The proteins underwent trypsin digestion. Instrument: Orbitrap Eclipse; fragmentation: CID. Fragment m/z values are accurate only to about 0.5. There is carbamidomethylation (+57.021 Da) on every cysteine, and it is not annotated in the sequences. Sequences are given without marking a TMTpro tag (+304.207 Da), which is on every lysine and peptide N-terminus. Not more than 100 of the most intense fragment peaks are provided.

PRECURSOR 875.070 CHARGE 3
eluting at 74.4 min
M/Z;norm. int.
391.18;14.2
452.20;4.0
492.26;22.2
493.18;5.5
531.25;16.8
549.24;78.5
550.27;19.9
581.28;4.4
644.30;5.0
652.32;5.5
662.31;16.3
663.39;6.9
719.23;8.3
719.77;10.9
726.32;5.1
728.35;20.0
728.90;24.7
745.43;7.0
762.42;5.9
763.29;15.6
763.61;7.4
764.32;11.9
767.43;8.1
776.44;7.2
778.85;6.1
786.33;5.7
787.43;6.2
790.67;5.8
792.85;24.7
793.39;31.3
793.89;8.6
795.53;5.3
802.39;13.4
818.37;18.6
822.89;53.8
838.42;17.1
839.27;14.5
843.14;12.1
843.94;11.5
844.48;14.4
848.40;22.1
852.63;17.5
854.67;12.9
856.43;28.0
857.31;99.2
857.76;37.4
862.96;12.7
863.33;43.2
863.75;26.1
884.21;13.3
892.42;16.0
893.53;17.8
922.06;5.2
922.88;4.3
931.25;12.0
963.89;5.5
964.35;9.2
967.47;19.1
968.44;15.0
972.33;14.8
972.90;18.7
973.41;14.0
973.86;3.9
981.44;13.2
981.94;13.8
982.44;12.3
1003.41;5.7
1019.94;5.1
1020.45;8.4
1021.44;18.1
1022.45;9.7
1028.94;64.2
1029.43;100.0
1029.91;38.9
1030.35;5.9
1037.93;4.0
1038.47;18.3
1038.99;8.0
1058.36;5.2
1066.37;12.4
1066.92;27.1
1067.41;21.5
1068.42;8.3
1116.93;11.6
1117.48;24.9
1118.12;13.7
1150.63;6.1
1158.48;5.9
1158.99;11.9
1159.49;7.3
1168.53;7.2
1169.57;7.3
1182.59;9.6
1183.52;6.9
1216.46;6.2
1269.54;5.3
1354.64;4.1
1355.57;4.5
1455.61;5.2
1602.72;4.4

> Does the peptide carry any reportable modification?
Nope.

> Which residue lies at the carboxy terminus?
Residue: arginine (R).

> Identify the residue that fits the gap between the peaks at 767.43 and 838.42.
The gap comes to 70.99. The residue that fits is alanine (A), residue mass 71.04.

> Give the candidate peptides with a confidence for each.
FEADAETNGDTFEETLGTTDR - confident, 99%

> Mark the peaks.
391.18  y3
452.20  b1
492.26  y4
493.18  y4 isotope
531.25  y5-H2O
549.24  y5
550.27  y5 isotope
581.28  b2
644.30  y6-H2O
652.32  b3
662.31  y6
663.39  y6 isotope
728.35  b11^2
745.43  y7-H2O
763.29  y7
767.43  b4
792.85  b12-H2O^2
838.42  b5
857.31  b13-H2O^2
892.42  y8
893.53  y16^2
922.06  b14-H2O^2
931.25  b14^2
967.47  b6
968.44  b6 isotope
981.44  b15^2
1003.41  y9-H2O
1021.44  y9
1022.45  y9 isotope
1028.94  b16-H2O^2
1038.47  b16^2
1066.92  b17^2
1117.48  b18^2
1150.63  y10-H2O
1158.48  b19-H2O^2
1168.53  y10
1182.59  b8
1183.52  b8 isotope
1269.54  y11
1354.64  b10
1455.61  b11
1602.72  b12

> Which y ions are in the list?
y3, y4, y5, y6, y7, y8, y9, y10, y11 and y16.

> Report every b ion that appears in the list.
b1, b2, b3, b4, b5, b6, b8, b10, b11, b12, b14, b15, b16, b17 and b18.